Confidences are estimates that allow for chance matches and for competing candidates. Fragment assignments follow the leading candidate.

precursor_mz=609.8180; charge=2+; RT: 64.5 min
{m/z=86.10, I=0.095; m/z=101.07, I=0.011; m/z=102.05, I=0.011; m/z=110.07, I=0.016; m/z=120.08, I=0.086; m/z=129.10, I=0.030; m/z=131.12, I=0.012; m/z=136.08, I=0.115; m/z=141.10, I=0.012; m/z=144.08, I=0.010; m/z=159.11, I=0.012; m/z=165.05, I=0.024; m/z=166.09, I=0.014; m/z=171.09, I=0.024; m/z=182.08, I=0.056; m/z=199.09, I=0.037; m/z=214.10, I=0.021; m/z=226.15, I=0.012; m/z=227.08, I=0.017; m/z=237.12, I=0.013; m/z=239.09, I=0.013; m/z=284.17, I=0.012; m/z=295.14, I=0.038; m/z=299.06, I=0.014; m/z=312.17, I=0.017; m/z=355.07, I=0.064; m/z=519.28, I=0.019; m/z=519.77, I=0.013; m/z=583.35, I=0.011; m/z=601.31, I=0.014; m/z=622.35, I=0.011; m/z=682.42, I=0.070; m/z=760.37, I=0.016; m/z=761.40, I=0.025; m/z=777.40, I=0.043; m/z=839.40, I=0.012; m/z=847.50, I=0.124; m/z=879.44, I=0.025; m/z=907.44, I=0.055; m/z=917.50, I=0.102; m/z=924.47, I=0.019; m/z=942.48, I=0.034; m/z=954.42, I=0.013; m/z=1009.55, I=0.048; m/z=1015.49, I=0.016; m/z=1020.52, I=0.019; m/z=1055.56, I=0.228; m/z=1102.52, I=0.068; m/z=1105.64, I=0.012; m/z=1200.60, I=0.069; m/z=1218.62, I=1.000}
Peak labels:
m/z 182.08: y1 +Y
m/z 761.40: y5
m/z 917.50: y6 +R
m/z 777.40: b6
m/z 924.47: b7 +F
m/z 519.28: b8^2 +L
m/z 1015.49: y7-17
m/z 1102.52: y8-17
m/z 760.37: b6-17
m/z 907.44: b7-17
m/z 1020.52: b8-17
m/z 159.11: a2
m/z 601.31: prec-17^2
m/z 1218.62: prec
m/z 86.10: Imm-L/I
m/z 120.08: Imm-F
m/z 136.08: Imm-Y
Proposed peptides:
1. VSDRYRFLY	0.99
Mods: none | Molecular formula: C57H83N15O15 | Calculated monoisotopic mass: 1217.6193 Da | Error: +1.8 ppm | Backbone bonds with an ion: 5 of 8 | Source protein: Carbohydrate sulfotransferase 14 (CHST14, Q8NCH0) | Location: 143-151 | Organism: Homo sapiens | Order not fixed by the main ion series: V1-D3, Y5-R6

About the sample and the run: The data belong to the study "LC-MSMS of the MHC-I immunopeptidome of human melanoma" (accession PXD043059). Taxon: Homo sapiens. Sample details: extract: MHC class I immunoprecipitated peptides. No enzymatic digestion preceded the measurement of these peptides. Spectrometer: orbitrap.